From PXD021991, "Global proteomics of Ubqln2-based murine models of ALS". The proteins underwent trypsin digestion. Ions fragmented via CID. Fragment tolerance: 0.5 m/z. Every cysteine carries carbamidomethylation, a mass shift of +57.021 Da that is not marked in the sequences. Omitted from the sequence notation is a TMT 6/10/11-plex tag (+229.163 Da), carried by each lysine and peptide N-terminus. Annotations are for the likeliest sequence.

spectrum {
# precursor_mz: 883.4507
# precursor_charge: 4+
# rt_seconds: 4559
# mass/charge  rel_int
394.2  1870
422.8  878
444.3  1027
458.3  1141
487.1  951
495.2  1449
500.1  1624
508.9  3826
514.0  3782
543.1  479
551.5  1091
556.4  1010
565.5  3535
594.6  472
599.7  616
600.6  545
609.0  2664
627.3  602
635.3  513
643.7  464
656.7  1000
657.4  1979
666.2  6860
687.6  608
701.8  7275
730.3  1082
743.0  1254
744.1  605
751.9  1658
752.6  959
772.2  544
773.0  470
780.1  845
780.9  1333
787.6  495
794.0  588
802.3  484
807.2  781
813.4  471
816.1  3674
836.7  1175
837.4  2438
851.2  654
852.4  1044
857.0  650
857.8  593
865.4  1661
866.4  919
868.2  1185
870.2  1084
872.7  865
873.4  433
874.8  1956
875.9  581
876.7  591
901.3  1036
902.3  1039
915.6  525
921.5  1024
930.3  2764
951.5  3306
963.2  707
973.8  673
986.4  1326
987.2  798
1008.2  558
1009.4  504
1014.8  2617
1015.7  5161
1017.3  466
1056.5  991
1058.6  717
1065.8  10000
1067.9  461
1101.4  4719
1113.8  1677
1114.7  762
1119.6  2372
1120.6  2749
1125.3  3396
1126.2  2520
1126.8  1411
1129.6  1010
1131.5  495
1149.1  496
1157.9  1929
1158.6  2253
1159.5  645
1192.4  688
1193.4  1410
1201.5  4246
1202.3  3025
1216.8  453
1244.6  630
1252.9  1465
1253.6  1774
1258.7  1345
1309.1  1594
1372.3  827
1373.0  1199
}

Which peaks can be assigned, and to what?
394.2 b3++, 422.8 b4++, 458.3 b5++, 508.9 b6++, 514.0 y9++, 565.5 b7++, 609.0 b8++, 627.3 y5, 635.3 y12++, 666.2 b9++, 701.8 b10++, 743.0 y14++ or b11-H2O++, 751.9 b11++, 787.6 b3, 813.4 y7, 816.1 b13++, 852.4 y8-H2O, 915.6 b5, 973.8 b16++, 986.4 y19++, 1065.8 y21++, 1067.9 b18++, 1101.4 y22++, 1129.6 b7, 1131.5 b19++, 1201.5 y24++, 1216.8 b8, 1253.6 b22++, 1309.1 y26++, 1373.0 y28++

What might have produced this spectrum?
- KAEGATLSNATGAVESTSQAGDRGSVSSYDR (prob. 99%)